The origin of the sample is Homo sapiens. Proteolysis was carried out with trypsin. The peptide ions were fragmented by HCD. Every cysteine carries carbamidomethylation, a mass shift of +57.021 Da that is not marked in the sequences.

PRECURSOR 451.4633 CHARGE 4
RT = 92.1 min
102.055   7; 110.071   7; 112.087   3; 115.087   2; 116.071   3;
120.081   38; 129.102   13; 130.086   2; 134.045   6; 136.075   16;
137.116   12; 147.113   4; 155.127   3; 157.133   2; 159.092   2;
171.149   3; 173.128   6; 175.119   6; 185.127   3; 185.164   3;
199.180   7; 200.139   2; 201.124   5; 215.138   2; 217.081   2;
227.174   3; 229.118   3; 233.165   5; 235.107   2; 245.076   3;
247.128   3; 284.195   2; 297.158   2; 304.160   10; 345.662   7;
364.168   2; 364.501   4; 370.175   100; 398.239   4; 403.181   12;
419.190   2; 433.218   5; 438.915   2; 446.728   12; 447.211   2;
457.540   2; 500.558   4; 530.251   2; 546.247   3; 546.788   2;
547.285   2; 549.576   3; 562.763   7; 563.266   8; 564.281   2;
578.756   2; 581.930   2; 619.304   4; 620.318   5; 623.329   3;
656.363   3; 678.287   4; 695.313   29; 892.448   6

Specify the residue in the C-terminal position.
The residue is arginine (R).

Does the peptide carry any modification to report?
No, none to report.

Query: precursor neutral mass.
Applying (m/z − 1.00728) × 4 yields 1801.824 Da.

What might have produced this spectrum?
RFEFDFRDRDDER
Conf.: 99%

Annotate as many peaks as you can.
102.055 is imm E | 112.087 is imm R-NH3 | 120.081 is imm F | 175.119 is y1 | 217.081 is int. DE-CO | 245.076 is int. DE | 304.160 is y2 | 345.662 is y5++ | 370.175 is y8+++ | 419.190 is y3 | 433.218 is b3 | 457.540 is y10+++ | 500.558 is b11+++ | 546.247 is y8-NH3++ | 549.576 is y12+++ | 678.287 is b5-NH3 | 695.313 is b5

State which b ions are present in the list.
b3, b5 and b11.